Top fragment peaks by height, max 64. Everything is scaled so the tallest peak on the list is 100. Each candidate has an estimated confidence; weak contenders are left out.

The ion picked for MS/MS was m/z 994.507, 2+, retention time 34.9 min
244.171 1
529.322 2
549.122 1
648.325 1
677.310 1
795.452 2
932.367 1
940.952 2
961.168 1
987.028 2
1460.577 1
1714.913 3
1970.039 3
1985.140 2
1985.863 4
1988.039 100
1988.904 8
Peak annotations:
1714.91: y17
Best hit: C(cam)IKGPDDSEGTVVTGVVVR
Confidence: low
Observed mass: 1986.999 Da

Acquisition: Sample origin: Arabidopsis thaliana. Conditions of this sample: material: seedlings; time: 10 days; extract: anti-GFP immunoprecipitation. For digestion, trypsin was used. Precursors were fragmented using CID; instrument: timsTOF Pro.